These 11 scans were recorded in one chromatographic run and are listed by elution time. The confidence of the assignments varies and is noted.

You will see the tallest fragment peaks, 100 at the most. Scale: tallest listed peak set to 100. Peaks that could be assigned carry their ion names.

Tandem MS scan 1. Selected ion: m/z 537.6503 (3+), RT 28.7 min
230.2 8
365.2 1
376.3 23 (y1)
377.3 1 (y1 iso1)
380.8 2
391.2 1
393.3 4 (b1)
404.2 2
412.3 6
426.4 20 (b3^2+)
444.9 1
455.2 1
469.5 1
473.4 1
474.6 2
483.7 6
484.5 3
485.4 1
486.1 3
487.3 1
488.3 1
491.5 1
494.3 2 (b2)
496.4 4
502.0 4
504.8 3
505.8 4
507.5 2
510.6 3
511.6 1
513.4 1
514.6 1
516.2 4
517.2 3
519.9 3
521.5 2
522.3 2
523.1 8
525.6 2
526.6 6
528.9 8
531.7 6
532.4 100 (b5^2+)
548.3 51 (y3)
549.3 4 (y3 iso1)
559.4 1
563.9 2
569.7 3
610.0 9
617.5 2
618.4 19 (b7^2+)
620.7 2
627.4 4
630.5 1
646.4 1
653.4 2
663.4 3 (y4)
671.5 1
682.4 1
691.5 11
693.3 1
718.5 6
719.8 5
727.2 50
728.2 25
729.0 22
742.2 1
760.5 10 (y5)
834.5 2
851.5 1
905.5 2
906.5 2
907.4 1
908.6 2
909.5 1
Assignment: (tmt)-YTK(tmt)PN(deam)GDK(tmt)
Probability correct: 0.98

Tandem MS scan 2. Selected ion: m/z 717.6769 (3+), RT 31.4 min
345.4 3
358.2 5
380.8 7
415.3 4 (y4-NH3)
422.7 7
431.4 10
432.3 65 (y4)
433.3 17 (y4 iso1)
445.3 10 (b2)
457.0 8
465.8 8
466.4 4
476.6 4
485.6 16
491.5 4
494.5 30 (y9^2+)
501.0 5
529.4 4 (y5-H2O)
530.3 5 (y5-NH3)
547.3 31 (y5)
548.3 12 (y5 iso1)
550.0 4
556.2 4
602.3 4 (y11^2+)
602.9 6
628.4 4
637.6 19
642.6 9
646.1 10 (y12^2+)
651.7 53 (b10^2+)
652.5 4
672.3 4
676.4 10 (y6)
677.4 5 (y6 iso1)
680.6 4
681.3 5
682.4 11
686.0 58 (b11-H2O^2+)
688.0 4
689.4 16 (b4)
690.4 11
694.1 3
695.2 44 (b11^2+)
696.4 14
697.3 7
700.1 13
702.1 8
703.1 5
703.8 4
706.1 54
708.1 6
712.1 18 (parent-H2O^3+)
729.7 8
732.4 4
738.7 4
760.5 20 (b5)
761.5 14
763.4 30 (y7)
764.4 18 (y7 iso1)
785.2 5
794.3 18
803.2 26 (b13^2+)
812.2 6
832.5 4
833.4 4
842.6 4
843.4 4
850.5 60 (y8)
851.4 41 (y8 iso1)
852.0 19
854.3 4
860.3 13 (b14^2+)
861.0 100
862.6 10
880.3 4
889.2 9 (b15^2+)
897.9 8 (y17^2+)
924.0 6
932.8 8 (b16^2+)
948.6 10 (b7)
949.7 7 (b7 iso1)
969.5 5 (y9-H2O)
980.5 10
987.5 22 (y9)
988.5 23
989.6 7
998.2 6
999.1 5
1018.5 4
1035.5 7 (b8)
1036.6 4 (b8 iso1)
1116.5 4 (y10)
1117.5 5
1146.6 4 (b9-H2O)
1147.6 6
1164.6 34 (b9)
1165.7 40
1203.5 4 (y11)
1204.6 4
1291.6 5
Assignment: (tmt)-QSPFATSSEHSSEN(deam)GSLR
Probability correct: 0.99

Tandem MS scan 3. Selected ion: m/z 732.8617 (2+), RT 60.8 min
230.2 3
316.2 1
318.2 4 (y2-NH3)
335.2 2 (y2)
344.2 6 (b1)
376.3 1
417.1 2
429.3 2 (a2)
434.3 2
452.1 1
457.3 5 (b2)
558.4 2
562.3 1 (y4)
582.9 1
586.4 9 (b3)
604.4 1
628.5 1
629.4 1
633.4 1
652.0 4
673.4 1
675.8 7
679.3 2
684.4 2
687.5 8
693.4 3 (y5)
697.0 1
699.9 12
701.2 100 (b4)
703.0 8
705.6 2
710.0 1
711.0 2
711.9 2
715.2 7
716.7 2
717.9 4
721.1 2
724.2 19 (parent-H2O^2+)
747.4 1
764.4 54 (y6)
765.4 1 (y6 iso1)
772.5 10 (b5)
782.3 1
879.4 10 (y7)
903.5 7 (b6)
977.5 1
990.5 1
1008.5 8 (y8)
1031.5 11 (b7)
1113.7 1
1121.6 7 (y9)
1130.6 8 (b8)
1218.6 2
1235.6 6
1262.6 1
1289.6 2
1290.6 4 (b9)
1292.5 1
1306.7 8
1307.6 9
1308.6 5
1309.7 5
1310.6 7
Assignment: (tmt)-NLQ(deam)DAMQVC(cam)R
Probability correct: 0.99

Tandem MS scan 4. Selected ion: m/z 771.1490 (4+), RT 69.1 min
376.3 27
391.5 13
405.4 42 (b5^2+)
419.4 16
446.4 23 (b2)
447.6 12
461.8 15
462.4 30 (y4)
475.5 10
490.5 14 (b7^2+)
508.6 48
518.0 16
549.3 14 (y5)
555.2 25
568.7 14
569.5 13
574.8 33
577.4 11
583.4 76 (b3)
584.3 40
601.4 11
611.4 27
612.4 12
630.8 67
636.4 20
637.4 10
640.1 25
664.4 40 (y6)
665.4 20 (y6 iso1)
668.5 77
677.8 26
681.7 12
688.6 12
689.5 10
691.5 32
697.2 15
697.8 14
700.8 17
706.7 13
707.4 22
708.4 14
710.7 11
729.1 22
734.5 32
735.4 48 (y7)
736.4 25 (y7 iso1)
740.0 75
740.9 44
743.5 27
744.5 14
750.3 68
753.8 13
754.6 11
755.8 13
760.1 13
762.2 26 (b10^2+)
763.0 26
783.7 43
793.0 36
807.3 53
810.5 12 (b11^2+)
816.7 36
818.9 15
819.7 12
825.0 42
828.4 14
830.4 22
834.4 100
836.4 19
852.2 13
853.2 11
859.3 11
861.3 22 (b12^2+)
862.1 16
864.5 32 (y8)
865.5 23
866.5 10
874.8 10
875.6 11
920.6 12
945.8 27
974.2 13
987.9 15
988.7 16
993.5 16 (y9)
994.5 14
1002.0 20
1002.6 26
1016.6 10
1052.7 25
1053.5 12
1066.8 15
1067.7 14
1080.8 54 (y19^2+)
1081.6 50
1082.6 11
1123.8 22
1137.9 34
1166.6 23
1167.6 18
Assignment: (tmt)-TDHPEIGEGK(tmt)PTPALSEEAS(fo)SSSIR
Probability correct: 0.30
Competing matches: (tmt)-TDHPEIGEGK(tmt)PTPALSEEASS(fo)SSIR (confidence 0.20); (tmt)-TDHPEIGEGK(tmt)PTPALS(fo)EEASSSSIR (confidence 0.15); (tmt)-TDHPEIGEGK(tmt)PT(fo)PALSEEASSSSIR (confidence 0.05)

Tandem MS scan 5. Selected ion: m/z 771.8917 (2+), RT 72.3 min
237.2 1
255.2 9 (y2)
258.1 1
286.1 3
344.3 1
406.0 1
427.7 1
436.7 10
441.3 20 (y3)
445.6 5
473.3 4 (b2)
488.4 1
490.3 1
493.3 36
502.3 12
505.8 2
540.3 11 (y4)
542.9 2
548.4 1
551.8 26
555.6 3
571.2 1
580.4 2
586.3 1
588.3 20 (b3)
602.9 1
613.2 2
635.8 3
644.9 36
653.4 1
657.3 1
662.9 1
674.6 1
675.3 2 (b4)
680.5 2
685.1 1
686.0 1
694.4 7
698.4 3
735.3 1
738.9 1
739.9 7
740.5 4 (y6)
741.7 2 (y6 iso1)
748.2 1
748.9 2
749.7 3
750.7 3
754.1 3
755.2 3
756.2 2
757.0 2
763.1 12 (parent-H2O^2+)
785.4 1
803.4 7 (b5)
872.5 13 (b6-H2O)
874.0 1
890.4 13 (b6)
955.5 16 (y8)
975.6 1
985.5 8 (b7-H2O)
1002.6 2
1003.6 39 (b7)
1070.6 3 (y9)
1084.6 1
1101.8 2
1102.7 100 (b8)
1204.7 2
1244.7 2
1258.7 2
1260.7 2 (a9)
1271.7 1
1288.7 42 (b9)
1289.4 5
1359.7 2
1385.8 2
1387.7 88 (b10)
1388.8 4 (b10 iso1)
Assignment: (tmt)-NEDSQSIVWVH
Probability correct: 0.99

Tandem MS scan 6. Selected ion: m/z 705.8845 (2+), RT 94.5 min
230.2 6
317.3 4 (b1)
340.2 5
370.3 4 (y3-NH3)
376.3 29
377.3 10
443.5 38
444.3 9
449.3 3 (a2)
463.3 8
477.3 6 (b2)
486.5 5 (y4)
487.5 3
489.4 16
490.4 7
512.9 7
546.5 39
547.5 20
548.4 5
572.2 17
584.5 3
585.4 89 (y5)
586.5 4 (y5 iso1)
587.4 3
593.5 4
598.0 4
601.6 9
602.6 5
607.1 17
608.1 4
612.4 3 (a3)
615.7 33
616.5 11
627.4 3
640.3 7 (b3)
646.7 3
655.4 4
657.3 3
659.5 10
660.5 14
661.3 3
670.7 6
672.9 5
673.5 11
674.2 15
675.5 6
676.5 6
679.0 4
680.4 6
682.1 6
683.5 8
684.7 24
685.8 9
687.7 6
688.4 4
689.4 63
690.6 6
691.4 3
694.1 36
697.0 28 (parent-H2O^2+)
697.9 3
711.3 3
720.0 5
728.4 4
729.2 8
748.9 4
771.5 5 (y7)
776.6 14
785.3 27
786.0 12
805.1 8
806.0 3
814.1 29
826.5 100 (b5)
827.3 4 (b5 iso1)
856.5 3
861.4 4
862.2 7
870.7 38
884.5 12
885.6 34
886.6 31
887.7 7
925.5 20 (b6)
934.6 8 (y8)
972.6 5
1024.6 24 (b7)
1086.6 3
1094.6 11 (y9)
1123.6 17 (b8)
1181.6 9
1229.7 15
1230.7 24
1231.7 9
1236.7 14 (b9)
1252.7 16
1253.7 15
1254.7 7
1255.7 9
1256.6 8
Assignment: (tmt)-SC(cam)YADVVVLR
Probability correct: 0.99

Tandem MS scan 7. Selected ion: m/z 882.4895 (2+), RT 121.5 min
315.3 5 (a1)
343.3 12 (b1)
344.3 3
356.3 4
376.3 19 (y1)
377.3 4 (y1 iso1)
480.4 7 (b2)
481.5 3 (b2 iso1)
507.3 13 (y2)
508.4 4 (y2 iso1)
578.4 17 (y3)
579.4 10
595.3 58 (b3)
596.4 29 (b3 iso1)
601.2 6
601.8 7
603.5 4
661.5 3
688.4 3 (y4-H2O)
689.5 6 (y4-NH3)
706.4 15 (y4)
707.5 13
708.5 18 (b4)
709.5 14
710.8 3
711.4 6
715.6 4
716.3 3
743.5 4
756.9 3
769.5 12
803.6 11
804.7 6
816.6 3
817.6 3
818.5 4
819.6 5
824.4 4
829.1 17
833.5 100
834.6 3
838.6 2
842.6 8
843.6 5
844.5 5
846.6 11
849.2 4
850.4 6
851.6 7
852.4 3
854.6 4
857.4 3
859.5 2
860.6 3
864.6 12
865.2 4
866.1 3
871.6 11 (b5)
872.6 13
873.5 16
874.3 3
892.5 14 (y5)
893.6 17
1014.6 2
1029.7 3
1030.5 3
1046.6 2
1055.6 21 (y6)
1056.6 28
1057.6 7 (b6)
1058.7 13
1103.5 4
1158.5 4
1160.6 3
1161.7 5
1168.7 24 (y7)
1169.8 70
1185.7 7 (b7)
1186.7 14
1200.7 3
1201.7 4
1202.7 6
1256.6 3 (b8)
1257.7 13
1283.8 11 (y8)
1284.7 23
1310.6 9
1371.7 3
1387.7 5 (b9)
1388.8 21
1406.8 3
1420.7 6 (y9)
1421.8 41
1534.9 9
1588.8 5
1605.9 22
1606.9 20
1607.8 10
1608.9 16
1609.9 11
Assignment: (tmt)-LHDLYWQAMK(tmt) picked at isotope +1
Probability correct: 0.99

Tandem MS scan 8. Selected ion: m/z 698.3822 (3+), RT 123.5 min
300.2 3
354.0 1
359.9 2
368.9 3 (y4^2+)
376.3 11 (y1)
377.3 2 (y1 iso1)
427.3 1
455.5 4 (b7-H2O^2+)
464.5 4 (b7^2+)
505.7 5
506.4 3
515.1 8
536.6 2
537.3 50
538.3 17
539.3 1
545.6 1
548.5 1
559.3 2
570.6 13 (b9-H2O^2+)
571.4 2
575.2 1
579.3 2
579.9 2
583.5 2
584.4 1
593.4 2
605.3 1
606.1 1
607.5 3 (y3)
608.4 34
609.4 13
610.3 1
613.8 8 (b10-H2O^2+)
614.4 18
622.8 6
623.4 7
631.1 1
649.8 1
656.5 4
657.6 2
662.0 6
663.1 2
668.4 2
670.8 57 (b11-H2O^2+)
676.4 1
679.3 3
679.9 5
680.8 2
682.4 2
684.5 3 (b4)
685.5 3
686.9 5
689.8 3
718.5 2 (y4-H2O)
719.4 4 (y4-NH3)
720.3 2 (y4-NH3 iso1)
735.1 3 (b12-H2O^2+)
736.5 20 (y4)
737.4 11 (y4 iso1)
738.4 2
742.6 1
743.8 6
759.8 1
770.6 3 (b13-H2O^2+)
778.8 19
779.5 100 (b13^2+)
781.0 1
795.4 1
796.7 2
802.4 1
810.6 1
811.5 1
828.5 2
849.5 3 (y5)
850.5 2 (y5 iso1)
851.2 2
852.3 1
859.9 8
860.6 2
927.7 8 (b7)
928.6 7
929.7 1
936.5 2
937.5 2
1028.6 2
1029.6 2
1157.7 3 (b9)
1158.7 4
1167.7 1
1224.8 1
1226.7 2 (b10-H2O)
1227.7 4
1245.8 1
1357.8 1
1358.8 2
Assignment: (tmt)-VNQIGSVTESLQ(deam)AC(cam)K(tmt)
Probability correct: 0.70
Competing matches: (tmt)-VNQIGSVTESIQ(deam)AC(cam)K(tmt) (confidence 0.15)

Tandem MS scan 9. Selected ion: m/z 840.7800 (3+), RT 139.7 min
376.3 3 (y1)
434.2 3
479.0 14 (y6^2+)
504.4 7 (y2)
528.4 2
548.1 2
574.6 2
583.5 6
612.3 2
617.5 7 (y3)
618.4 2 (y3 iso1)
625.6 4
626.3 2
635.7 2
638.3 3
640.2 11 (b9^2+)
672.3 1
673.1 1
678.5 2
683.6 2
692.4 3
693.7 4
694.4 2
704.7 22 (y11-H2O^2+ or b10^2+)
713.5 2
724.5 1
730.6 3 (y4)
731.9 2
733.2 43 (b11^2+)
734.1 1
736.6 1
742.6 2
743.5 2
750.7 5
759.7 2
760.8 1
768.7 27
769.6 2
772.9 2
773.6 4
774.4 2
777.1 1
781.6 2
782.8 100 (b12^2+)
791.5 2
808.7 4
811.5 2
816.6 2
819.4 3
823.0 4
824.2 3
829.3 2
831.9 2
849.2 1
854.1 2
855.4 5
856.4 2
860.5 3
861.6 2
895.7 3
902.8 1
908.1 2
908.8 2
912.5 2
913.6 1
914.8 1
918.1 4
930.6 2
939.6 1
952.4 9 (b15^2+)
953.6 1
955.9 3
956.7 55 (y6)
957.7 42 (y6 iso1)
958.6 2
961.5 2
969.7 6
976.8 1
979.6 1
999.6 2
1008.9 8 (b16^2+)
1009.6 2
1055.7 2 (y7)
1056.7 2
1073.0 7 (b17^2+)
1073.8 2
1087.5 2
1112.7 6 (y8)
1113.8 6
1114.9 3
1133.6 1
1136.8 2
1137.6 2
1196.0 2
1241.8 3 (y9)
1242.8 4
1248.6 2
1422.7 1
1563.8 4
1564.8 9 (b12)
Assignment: (tmt)-DYHN(deam)TSM(ox)ALEGVPELLQK(tmt)
Probability correct: 0.55
Competing matches: (tmt)-DYHNTSM(ox)ALEGVPELLQK(tmt) picked at isotope +1 (confidence 0.35)

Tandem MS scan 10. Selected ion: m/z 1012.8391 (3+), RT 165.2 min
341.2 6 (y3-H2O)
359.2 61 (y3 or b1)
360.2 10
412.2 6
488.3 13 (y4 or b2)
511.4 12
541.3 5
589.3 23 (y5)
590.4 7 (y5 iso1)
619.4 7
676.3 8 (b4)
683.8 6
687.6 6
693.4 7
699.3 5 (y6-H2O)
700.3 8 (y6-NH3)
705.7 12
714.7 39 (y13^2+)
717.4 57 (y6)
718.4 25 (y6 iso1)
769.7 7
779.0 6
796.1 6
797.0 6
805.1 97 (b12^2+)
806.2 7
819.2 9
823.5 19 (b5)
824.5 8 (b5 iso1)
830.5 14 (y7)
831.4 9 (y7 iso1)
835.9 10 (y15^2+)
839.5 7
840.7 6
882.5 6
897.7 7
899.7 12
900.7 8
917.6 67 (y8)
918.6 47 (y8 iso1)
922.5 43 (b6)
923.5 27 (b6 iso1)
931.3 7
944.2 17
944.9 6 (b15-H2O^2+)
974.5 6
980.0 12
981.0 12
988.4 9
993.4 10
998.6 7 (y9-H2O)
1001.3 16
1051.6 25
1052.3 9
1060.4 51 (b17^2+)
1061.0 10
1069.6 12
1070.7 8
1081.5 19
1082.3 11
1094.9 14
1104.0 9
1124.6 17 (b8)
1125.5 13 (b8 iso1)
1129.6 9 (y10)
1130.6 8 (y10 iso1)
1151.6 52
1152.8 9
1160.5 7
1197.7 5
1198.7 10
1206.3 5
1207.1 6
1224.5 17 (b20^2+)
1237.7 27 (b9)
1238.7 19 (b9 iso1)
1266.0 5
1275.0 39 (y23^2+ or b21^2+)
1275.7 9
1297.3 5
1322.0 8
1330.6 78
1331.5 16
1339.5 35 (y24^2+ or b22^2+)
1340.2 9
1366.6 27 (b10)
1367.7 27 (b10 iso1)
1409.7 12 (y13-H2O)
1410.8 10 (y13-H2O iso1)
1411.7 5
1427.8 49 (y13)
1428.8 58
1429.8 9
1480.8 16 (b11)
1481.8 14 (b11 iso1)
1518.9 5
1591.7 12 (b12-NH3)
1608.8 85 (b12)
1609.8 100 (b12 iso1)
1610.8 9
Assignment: (tmt)-EESTFVSDLENQPSNIVSLQTEPSR picked at isotope +1
Probability correct: 0.65
Competing matches: (tmt)-EESTFVSDLENQPSN(deam)IVSLQTEPSR (confidence 0.15); (tmt)-EESTFVSDLEN(deam)QPSNIVSLQTEPSR (confidence 0.10); (tmt)-EESTFVSDLENQ(deam)PSNIVSLQTEPSR (confidence 0.05)

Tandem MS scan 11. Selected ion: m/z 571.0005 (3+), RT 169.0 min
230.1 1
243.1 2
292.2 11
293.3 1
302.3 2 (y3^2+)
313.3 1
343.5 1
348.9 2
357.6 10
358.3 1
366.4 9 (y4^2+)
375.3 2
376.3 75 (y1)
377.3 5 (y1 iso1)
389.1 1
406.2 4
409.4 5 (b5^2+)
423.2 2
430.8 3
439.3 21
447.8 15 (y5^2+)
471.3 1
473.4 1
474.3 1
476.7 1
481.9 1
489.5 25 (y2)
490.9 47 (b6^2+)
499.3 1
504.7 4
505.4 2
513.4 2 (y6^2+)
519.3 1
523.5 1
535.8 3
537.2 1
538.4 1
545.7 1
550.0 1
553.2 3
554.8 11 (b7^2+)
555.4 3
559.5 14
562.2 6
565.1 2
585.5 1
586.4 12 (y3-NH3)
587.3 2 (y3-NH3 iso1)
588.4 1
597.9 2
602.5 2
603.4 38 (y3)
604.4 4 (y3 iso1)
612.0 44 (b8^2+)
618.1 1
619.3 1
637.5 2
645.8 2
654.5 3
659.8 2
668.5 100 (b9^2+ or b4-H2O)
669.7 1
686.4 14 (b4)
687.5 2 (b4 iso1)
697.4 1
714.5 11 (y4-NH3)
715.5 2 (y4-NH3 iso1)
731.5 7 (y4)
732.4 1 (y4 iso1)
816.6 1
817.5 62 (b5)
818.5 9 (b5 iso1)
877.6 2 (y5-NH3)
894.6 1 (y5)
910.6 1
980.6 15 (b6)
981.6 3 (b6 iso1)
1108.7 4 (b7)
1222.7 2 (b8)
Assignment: (tmt)-LTELMYQNLK(tmt)
Probability correct: 0.99

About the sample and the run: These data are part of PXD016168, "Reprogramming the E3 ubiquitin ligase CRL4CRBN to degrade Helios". The biological source of the sample is Homo sapiens. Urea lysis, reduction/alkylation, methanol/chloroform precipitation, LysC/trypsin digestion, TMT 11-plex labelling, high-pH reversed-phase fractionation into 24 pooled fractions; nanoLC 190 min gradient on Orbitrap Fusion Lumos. Enzyme: trypsin. Peptides were fragmented with CID and the spectra were recorded on Orbitrap Fusion Lumos. Fragments were measured at unit resolution, so match them within 0.5 m/z.